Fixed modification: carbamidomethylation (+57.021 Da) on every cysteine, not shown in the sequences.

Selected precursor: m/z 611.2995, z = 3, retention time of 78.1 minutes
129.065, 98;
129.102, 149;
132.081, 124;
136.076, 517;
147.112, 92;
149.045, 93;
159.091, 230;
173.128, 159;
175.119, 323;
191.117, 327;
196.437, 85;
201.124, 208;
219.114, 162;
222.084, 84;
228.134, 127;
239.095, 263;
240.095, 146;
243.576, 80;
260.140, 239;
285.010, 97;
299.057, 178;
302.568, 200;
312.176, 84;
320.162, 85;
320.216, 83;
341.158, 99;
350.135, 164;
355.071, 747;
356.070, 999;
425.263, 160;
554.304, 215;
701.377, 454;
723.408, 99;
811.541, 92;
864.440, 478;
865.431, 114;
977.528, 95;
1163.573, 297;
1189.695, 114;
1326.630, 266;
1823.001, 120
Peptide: FATWYGELYFELHR
Est. probability: 0.99
Mods: none
Monoisotopic mass: 1830.8730 Da
Bonds covered: 11 of 13
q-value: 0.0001
From protein: Alpha-mannosidase (ASPBRDRAFT_115517, A0A1L9UVH3)
Position in protein: 546-559
Neutral mass: 1830.877 Da
Residues whose order the peaks leave open: F1-A2, G6-E7
Marked peaks: 175.119 y1 | 312.176 y2 | 425.263 y3 | 554.304 y4 | 701.377 y5 | 864.440 y6 | 977.528 y7 | 1163.573 y9 | 1326.630 y10 | 219.114 b2 | 320.162 b3 | 191.117 a2 | 350.135 internal YGE | 136.076 imm. Y | 159.091 imm. W

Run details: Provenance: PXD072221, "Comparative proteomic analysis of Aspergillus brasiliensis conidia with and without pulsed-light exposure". The biological material was derived from Aspergillus brasiliensis CBS 101740. Sample details: strain: CBS 101740; material: conidia; treatment: untreated control; dose: 0 J/cm2. The digesting enzyme was trypsin. Tandem mass spectra were obtained on Q Exactive HF.